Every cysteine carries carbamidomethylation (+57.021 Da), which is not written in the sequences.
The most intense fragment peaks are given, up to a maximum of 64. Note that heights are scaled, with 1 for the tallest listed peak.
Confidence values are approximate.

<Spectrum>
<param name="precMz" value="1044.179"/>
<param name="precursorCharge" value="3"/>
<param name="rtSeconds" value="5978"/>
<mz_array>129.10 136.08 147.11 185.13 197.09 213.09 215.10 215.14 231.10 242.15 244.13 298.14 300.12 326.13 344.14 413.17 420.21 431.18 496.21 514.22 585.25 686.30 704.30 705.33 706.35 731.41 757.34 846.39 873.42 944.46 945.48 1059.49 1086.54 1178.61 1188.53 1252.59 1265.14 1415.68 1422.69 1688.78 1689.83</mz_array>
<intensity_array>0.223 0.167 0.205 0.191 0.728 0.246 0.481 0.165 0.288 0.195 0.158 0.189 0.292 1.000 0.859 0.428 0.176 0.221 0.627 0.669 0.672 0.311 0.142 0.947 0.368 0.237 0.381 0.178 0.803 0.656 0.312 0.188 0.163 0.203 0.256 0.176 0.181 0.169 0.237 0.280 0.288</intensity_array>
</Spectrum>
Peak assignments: [(326.13, "b3-H2O"), (705.33, "y7"), (344.14, "b3"), (873.42, "y9"), (197.09, "b2-H2O"), (585.25, "b6-H2O"), (514.22, "b5-H2O"), (944.46, "y10"), (215.10, "b2"), (413.17, "b4-H2O"), (757.34, "b8-H2O"), (686.30, "b7-H2O"), (231.10, "int. TE"), (1688.78, "y17"), (1188.53, "y12"), (213.09, "int. TE-H2O"), (129.10, "y1-H2O"), (431.18, "b4"), (147.11, "y1"), (1178.61, "y24 2+"), (185.13, "int. AI"), (1059.49, "y11"), (846.39, "b9"), (420.21, "y4"), (1415.68, "y14"), (1086.54, "y22 2+"), (244.13, "y2-H2O"), (704.30, "b7")]
Best candidate: [Acetyl]-ATESTATAAIAAELVSADKVEDAPAPSTSADK (prob. 99%)
PTMs: acetylation on the N-terminus; Formula: C131H216N34O54; Theoretical neutral mass: 3129.5201 Da; Share of listed intensity explained: 77%; Bond coverage: 16 of 31; Protein's organism: Rattus norvegicus; Neutral mass: 3129.515 Da

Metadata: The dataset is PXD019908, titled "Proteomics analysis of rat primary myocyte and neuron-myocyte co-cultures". Sample from Rattus norvegicus. The study asks how sympathetic neurons affect cardiomyocyte network dynamics and conduction, using neonatal rat cardiomyocyte monocultures and sympathetic stellate neuron–cardiomyocyte co-cultures. Label-free proteomics compared co-cultures with myocyte monocultures. Only the co-culture runs are in this set. Sample conditions: material: neonatal cardiomyocyte and sympathetic neuron co-culture cells; treatment: co-culture with sympathetic stellate neurons. Digestion protease: trypsin. These spectra were measured on Q Exactive.